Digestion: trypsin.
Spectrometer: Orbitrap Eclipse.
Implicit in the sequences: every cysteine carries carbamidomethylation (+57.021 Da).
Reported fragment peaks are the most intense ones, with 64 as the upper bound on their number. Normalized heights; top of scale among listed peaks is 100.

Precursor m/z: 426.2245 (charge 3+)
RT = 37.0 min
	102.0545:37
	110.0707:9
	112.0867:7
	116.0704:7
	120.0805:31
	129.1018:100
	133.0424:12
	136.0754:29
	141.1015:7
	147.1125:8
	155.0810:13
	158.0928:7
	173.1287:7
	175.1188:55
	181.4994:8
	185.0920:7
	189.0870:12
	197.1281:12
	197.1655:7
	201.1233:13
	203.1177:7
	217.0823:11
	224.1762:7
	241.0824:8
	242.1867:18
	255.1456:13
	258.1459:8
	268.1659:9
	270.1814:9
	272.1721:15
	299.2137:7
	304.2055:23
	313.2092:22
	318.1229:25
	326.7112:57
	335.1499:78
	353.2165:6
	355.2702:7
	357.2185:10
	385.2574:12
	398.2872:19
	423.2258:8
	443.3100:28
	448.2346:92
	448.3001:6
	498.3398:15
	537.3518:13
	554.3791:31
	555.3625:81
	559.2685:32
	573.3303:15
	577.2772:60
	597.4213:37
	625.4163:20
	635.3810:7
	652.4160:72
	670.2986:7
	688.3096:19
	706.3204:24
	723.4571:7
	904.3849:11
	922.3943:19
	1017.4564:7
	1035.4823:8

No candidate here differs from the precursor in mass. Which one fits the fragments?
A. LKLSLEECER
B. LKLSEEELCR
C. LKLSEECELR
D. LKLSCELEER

Answer: B, LKLSEEELCR. The b and y ion matches total 5 for A, 9 for B, 7 for C and 5 for D.

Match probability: 99%
Fragment annotation: 175.12 (y1) | 335.15 (y2) | 448.23 (y3) | 577.28 (y4) | 706.32 (y5) | 922.39 (y7) | 1035.48 (y8) | 242.19 (b2) | 355.27 (b3) | 158.09 (y1-NH3) | 318.12 (y2-NH3) | 559.27 (y4-H2O) | 688.31 (y5-H2O) | 904.38 (y7-H2O) | 224.18 (b2-H2O) | 102.05 (E immonium) | 112.09 (R-NH3 immonium) | 133.04 (C(cam) immonium)